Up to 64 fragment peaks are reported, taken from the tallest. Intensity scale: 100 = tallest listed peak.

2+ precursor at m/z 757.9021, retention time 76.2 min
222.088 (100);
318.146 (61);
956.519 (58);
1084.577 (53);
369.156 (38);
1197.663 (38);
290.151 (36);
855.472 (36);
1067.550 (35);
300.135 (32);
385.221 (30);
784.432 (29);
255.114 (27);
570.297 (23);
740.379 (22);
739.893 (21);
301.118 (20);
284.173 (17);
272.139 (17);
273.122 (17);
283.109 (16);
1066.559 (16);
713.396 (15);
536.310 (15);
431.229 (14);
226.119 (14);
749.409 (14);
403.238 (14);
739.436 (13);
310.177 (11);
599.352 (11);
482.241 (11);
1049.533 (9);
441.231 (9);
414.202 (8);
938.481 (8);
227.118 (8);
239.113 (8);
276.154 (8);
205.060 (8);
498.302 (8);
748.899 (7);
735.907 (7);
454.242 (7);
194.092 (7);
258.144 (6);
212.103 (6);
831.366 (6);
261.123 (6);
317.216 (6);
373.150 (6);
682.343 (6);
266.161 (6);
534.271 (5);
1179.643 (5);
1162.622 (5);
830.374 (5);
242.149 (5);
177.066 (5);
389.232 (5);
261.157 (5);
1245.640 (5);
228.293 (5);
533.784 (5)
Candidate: [Acetyl]-QFIQTAANTITHK
Chance of being right: 55%
Other possibilities: another sequence or form (45%)
Identified fragments: [(284.173, "y2"), (385.221, "y3"), (498.302, "y4"), (599.352, "y5"), (713.396, "y6"), (784.432, "y7"), (855.472, "y8"), (956.519, "y9"), (1084.577, "y10"), (1197.663, "y11"), (318.146, "b2"), (431.229, "b3"), (266.161, "y2-H2O"), (1066.559, "y10-H2O"), (1067.550, "y10-NH3"), (533.784, "y10-H2O^2+"), (1179.643, "y11-H2O"), (300.135, "b2-H2O"), (301.118, "b2-NH3"), (414.202, "b3-NH3"), (290.151, "a2"), (403.238, "a3"), (748.899, "precursor-H2O^2+"), (239.113, "internal TH"), (242.149, "internal IQ")]

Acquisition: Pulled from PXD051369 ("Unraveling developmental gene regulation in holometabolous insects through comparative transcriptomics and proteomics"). Origin (species): Bombyx mori. Recorded for this sample: material: whole animal; time: pupa, day 3 post-pupation; stage: pupa. The sample was digested using trypsin. The measurements used Orbitrap Exploris 480 as the mass spectrometer and HCD for fragmentation.